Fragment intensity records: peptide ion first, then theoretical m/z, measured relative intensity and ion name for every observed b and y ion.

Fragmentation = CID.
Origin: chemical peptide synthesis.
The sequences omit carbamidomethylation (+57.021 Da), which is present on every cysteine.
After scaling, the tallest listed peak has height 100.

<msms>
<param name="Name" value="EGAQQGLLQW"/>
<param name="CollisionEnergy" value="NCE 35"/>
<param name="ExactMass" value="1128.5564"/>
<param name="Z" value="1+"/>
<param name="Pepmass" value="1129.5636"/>
<m_z>925.474 797.415 684.331 744.404 872.462 514.226 616.345 943.500 386.167 446.240 571.247 333.156 1000.521</m_z>
<rel_int>100.00 56.25 21.88 19.79 10.42 7.29 7.29 4.17 2.08 2.08 2.08 1.04 1.04</rel_int>
<ann>"b9" "b8" "b7" "y6" "y7" "b5" "y5" "y8" "b4" "y3" "b6" "y2" "y9"</ann>
</msms>

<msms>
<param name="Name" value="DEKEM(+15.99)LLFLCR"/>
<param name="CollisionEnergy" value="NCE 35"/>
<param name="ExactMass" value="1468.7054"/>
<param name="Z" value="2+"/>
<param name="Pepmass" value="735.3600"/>
<m_z>677.846 595.302 708.386 1097.548 613.325 821.470 968.506 448.234 875.418 502.214 335.150 1022.486 484.756 648.304 762.334 649.250 1295.601 511.747 1135.570 373.172 568.289 1225.643 549.278 245.077 381.671 354.697 411.239 438.213</m_z>
<rel_int>100.00 81.01 64.01 43.99 42.99 37.99 35.01 32.01 21.00 17.00 16.00 13.00 12.00 12.00 11.00 10.00 10.00 9.00 9.00 4.00 4.00 4.00 3.00 2.00 2.00 1.00 1.00 1.00</rel_int>
<ann>"y10 2+" "y4" "y5" "y8" "y9 2+" "y6" "y7" "y3" "b7" "b4" "y2" "b8" "y7 2+" "b10 2+" "b6" "b5" "b10" "b8 2+" "b9" "b3" "b9 2+" "y9" "y8 2+" "b2" "b6 2+" "y5 2+" "y6 2+" "b7 2+"</ann>
</msms>

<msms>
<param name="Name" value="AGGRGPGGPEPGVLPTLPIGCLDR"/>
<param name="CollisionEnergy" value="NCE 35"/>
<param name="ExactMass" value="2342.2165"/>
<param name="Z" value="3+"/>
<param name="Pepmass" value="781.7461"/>
<m_z>601.817 757.410 830.419 1141.603 571.305 1202.628 545.275 754.419 627.847 836.401 1089.544 700.868 1254.688 620.282 650.344 943.503 415.713 495.741 862.478 1044.551 367.187 472.255 563.261 707.358 733.366 890.989 418.704 496.263 522.779 553.284 610.306 990.475 1085.060 1513.812</m_z>
<rel_int>100.00 68.02 62.01 58.01 46.00 23.00 22.00 22.00 18.99 18.99 11.00 8.00 7.00 5.00 5.00 5.00 4.00 4.00 3.00 3.00 2.00 2.00 2.00 2.00 2.00 2.00 1.00 1.00 1.00 1.00 1.00 1.00 1.00 1.00</rel_int>
<ann>"b14 2+" "b17 2+" "y7" "y10" "y10 2+" "b14" "b13 2+" "y14 2+" "y11 2+" "b10" "b13" "b16 2+" "y11" "y5" "b15 2+" "y8" "y7 2+" "b12 2+" "b19 2+" "y9" "y6 2+" "y8 2+" "y4" "b9" "y6" "b20 2+" "b10 2+" "b6" "y9 2+" "b7" "b8" "b12" "b23 2+" "b17"</ann>
</msms>

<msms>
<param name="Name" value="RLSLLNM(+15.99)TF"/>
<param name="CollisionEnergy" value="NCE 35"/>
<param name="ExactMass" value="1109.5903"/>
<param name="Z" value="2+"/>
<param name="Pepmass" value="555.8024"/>
<m_z>473.263 583.393 528.212 844.471 945.519 267.134 697.436 470.309 422.739 414.169 641.296 357.224 166.086 754.380 270.192 841.412</m_z>
<rel_int>100.00 68.02 47.00 39.99 31.01 23.00 22.00 20.00 17.00 13.00 12.00 10.00 8.00 8.00 6.00 6.00</rel_int>
<ann>"b8 2+" "b5" "y4" "b7" "b8" "y2" "b6" "b4" "b7 2+" "y3" "y5" "b3" "y1" "y6" "b2" "y7"</ann>
</msms>

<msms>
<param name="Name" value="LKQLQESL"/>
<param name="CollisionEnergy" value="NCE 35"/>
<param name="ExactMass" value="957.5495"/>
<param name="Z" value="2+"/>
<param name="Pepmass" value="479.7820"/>
<m_z>414.235 423.240 611.388 827.462 717.378 348.177 740.430 242.186 219.134 370.245 845.473 589.319 306.197 483.329</m_z>
<rel_int>100.00 72.27 40.97 39.77 31.32 28.91 24.10 20.48 16.87 13.26 8.44 7.23 2.41 2.41</rel_int>
<ann>"b7 2+" "y7 2+" "b5" "b7" "y6" "y3" "b6" "b2" "y2" "b3" "y7" "y5" "b5 2+" "b4"</ann>
</msms>

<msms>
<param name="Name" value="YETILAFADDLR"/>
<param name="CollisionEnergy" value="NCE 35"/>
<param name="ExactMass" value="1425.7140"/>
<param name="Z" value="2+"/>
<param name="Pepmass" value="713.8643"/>
<m_z>807.400 736.362 920.484 589.294 1134.615 691.366 518.257 620.329 288.203 293.113 838.435 1033.568 394.161 909.472 507.245 1139.526 403.230 1024.499 567.811 1252.610</m_z>
<rel_int>100.00 93.02 68.99 45.00 28.00 27.00 26.00 16.00 15.00 13.00 13.00 13.00 11.00 10.00 8.00 7.00 5.00 4.00 3.00 3.00</rel_int>
<ann>"y7" "y6" "y8" "y5" "y10" "b6" "y4" "b5" "y2" "b2" "b7" "y9" "b3" "b8" "b4" "b10" "y3" "b9" "y10 2+" "b11"</ann>
</msms>

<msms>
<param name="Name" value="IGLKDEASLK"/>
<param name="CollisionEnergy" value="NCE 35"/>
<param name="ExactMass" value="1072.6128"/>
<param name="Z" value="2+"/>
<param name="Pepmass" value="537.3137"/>
<m_z>480.772 662.336 452.261 790.430 927.515 547.309 418.266 395.719 527.319 814.430 656.361 960.536 727.398 903.515 260.197 347.229 412.292 171.113 284.197 407.719</m_z>
<rel_int>100.00 50.98 35.01 30.00 22.00 18.01 17.00 16.00 14.00 12.00 11.00 8.00 6.00 6.00 5.00 5.00 3.00 2.00 2.00 1.00</rel_int>
<ann>"y9 2+" "y6" "y8 2+" "y7" "b9" "y5" "y4" "y7 2+" "b5" "b8" "b6" "y9" "b7" "y8" "y2" "y3" "b4" "b2" "b3" "b8 2+"</ann>
</msms>

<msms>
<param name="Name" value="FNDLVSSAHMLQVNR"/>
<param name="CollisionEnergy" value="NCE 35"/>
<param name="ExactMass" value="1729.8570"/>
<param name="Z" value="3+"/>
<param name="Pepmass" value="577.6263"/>
<m_z>735.380 621.325 571.790 677.867 551.753 792.402 377.146 490.230 262.119 449.240 484.758 528.274 516.289 589.298 629.373 760.413 388.230 486.233 763.362 289.162 672.324 897.472 175.119</m_z>
<rel_int>100.00 68.02 50.00 34.01 29.00 17.00 15.00 14.00 11.00 11.00 11.00 10.00 9.00 6.00 4.00 4.00 3.00 3.00 3.00 2.00 2.00 2.00 1.00</rel_int>
<ann>"y13 2+" "y11 2+" "y10 2+" "y12 2+" "b10 2+" "y14 2+" "b3" "b4" "b2" "y7 2+" "y8 2+" "y9 2+" "y4" "b5" "y5" "y6" "y3" "b9 2+" "b7" "y2" "b12 2+" "y7" "y1"</ann>
</msms>